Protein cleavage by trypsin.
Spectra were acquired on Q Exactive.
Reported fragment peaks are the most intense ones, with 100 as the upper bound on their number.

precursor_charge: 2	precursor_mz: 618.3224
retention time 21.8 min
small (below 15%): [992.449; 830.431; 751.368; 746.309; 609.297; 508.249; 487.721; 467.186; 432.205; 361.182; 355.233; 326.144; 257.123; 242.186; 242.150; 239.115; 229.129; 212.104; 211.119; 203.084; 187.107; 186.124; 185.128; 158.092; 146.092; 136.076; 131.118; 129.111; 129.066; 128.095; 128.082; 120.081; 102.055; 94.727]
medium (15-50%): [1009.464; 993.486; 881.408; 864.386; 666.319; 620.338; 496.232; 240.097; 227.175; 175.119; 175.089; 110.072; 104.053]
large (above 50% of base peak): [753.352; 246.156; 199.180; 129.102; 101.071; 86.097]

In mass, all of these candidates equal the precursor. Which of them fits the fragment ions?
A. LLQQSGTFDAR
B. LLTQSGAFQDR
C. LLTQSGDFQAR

LLQQSGTFDAR, listed as A. The b and y ions that match come to 11 for A, 3 for B and 4 for C.

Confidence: 99%
Peak labels:
Imm-L/I	86.097
Imm-Q	101.071
Imm-F	120.081
Imm-R	129.111
y1-NH3	158.092
y1	175.119
a2	199.180
b2	227.175
y2-NH3	229.129
LQ internal	242.150
y2	246.156
QQ internal	257.123
b3	355.233
y3	361.182
y8-H2O++	432.205
y9-H2O++	496.232
y4	508.249
y5	609.297
y6	666.319
y7	753.352
y8-NH3	864.386
y8	881.408
y9-NH3	992.449
y9	1009.464